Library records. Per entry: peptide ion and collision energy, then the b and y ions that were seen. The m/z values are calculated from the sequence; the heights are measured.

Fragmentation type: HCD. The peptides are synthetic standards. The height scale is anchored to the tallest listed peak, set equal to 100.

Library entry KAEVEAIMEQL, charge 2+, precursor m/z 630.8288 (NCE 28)
132.102 55 y1
200.139 32 b2
260.160 41 y2
329.182 9 b3
389.203 13 y3
428.250 16 b4
436.731 8 b8^2
501.252 13 b9^2
520.244 15 y4
557.293 14 b5
628.330 29 b6
741.414 100 b7
872.455 76 b8
1001.497 48 b9
1129.556 18 b10

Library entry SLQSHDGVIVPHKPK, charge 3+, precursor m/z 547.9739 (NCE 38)
147.113 25 y1
201.123 15 b2
244.166 37 y2
255.163 6 y4^2
303.690 40 y5^2
329.182 4 b3
363.164 4 b7^2
372.261 38 y3
509.319 21 y4
553.273 5 b5
606.372 99 y5
668.300 17 b6
705.441 10 y6
725.321 42 b7
824.390 100 b8
937.474 38 b9
974.615 4 y9
1036.542 4 b10

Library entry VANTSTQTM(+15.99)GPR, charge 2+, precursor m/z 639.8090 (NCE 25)
171.113 23 b2
175.119 1 y1
272.172 7 y2
285.156 29 b3
329.193 23 y3
386.203 32 b4
447.211 4 y8^2
473.235 10 b5
476.229 14 y4
497.735 8 y9^2
554.756 59 y10^2
574.283 3 b6
577.276 34 y5
590.275 20 y11^2
702.342 6 b7
705.335 34 y6
803.389 3 b8
806.383 72 y7
893.415 100 y8
950.425 4 b9
994.462 42 y9
1007.446 1 b10
1108.505 27 y10
1179.542 4 y11

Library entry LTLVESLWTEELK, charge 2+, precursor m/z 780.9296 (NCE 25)
147.113 18 y1
215.139 42 b2
260.197 13 y2
328.223 24 b3
389.239 5 y3
427.292 23 b4
518.282 9 y4
556.334 16 b5
619.330 31 y5
643.366 7 b6
673.864 15 y11^2
724.388 11 y12^2
805.409 61 y6
918.493 24 y7
1005.525 73 y8
1134.568 100 y9
1233.636 50 y10
1346.720 27 y11

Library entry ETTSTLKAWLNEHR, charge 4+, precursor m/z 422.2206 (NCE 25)
156.593 5 y2^2
175.119 15 y1
231.098 5 b2
278.135 7 y4^2
309.159 2 y7^3
312.178 20 y2
334.677 16 y5^2
351.858 8 y8^3
381.206 10 b7^2
389.552 16 y9^3
423.235 51 y10^3
427.717 11 y6^2
441.220 16 y3
452.246 100 y11^3
463.236 29 y7^2
485.928 56 y12^3
519.611 7 y13^3
527.283 35 y8^2
555.263 46 y4
583.825 32 y9^2
634.349 49 y10^2
668.347 14 y5
677.865 39 y11^2
728.389 2 y12^2
854.427 7 y6
925.464 8 y7

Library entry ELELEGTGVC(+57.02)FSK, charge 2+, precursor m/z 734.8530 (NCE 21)
147.113 6 y1
234.145 13 y2
243.134 33 b2
372.177 41 b3
381.213 10 y3
485.261 14 b4
541.244 27 y4
549.268 11 y10^2
613.790 14 y11^2
614.303 32 b5
640.312 6 y5
670.332 5 y12^2
671.325 5 b6
697.334 37 y6
772.372 8 b7
798.381 14 y7
829.394 2 b8
855.403 100 y8
928.462 5 b9
984.445 53 y9
1088.493 2 b10
1097.530 28 y10
1226.572 17 y11
1235.561 3 b11
1322.593 3 b12

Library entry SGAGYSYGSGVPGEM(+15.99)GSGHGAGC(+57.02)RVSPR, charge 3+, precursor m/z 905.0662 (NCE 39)
145.061 100 b2
175.119 33 y1
216.098 63 b3
272.172 67 y2
273.119 92 b4
359.204 47 y3
416.216 6 y7^2
436.183 13 b5
458.272 32 y4
480.246 16 y9^2
548.775 19 y10^2
577.286 33 y11^2
614.373 9 y5
620.802 13 y12^2
649.313 40 y13^2
722.830 11 y14^2
815.862 22 y16^2
864.389 31 y17^2
959.484 10 y9

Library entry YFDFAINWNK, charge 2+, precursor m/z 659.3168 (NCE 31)
147.113 8 y1
261.156 21 y2
311.139 26 b2
426.166 45 b3
447.235 32 y3
561.278 54 y4
573.234 3 b4
644.271 5 b5
674.362 35 y5
745.399 45 y6
757.356 1 b6
892.468 38 y7
1007.495 100 y8
1154.563 21 y9

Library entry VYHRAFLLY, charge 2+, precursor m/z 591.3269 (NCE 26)
182.081 30 y1
263.139 8 b2
295.165 34 y2
314.172 1 b5^2
387.706 23 b6^2
400.198 6 b3
408.249 2 y3
444.248 100 b7^2
460.261 31 y7^2
500.790 93 b8^2
541.793 14 y8^2
555.318 1 y4
556.299 4 b4
626.355 1 y5
627.336 6 b5
774.405 24 b6
782.456 10 y6
887.489 85 b7
919.515 33 y7
1000.573 33 b8
1082.578 5 y8

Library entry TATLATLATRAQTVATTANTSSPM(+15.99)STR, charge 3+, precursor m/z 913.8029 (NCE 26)
173.092 20 b2
175.119 40 y1
274.140 27 b3
600.341 21 b12^2
607.287 72 y5
635.291 18 y12^2
650.865 57 b13^2
694.319 82 y6
700.399 34 b14^2
735.917 35 b15^2
781.351 100 y7
882.399 66 y8
980.029 37 b20^2
996.441 99 y9
998.989 36 y19^2
1000.579 38 b10
1034.508 64 y20^2
1067.479 71 y10
1141.574 41 y22^2
1168.526 48 y11
1177.092 35 y23^2
1269.574 63 y12
1340.611 42 y13
1399.790 46 b14
1470.828 28 b15

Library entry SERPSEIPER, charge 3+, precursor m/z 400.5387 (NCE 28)
175.119 15 y1
201.111 16 y3^2
217.082 2 b2
279.138 2 b5^2
304.162 3 y2
343.659 4 b6^2
373.183 3 b3
401.214 100 y3
470.236 4 b4
492.267 7 y8^2
514.298 3 y4
556.788 2 y9^2
557.268 4 b5
686.310 57 b6
799.394 3 b7

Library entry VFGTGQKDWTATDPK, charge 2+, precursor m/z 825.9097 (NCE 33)
147.113 12 y1
244.166 100 y2
247.144 6 b2
304.166 4 b3
359.193 2 y3
405.213 1 b4
460.240 2 y4
531.267 4 y9^2
531.277 4 y5
560.775 1 b10^2
590.293 3 b6
623.807 1 y11^2
632.325 3 y6
674.331 2 y12^2
702.841 6 y13^2
776.376 9 y14^2
833.415 6 b8
933.431 7 y8
1019.495 5 b9
1061.526 5 y9
1120.542 4 b10
1189.585 1 y10
1191.579 1 b11
1246.606 4 y11
1292.627 1 b12
1347.654 1 y12
1404.675 4 y13
1407.654 14 b13